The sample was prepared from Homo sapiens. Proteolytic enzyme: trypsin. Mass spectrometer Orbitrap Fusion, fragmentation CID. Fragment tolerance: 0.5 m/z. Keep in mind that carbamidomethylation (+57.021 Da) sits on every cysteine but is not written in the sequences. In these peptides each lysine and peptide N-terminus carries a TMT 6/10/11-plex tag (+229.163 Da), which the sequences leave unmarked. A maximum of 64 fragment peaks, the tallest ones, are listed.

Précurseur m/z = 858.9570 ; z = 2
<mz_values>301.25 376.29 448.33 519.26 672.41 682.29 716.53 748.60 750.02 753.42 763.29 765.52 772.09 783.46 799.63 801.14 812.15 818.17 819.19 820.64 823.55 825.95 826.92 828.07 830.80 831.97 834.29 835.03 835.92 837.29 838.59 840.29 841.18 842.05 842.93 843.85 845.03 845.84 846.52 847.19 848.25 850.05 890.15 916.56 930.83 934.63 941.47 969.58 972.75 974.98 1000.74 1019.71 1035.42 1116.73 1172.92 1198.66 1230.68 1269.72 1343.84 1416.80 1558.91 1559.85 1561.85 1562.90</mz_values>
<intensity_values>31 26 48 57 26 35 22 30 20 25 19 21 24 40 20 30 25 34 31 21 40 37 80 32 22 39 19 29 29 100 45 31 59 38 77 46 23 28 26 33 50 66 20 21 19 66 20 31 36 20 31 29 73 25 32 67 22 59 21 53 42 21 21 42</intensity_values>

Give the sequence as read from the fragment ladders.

The 2+ precursor ion, m/z 858.9570, has neutral mass 1715.899 Da.

With water plus a proton (19.018) as the starting point, the y ladder from the C-terminus reads:
y? 748.60: +729.58 = a stretch of undetermined residues
y? 934.63: +186.03 = W
y? 1035.42: +100.79 = T
y? 1198.66: +163.24 = Y
y? 1269.72: +71.06 = A
y? 1416.80: +147.08 = F
Gap from the last y ion to MH+: 300.11 = A with the terminal +229.16

b ladder (N-terminus first), start = proton (1.007):
b1 301.25: +300.24 = A with the terminal +229.16
b2 448.33: +147.08 = F
b3 519.26: +70.93 = A
b4 682.29: +163.03 = Y
b5 783.46: +101.17 = T
b6 969.58: +186.12 = W
b7 1116.73: +147.15 = F
b8 1230.68: +113.95 = N
b9 1343.84: +113.16 = L/I
From the last b ion up to MH+ less water: 355.06 = a stretch of undetermined residues

Result: AFAYTWFNL<355.06>, incomplete where a mass is shown. Any L could be I.

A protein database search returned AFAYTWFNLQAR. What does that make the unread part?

355.06 = QAR (calculated 355.197)
Its calculated mass is 1715.899 Da, and the precursor gives 1715.899.

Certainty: almost certain
Matched peaks: 1035.42 (y8) | 1198.66 (y9) | 850.05 (parent-H2O^2) | 934.63 (y7) | 1269.72 (y10) | 519.26 (b3) | 1416.80 (y11) | 448.33 (b2) | 783.46 (b5) | 682.29 (b4) | 969.58 (b6) | 301.25 (b1) | 748.60 (y6) | 1116.73 (b7) | 1230.68 (b8) | 916.56 (y7-H2O) | 1343.84 (b9) | 765.52 (b5-H2O)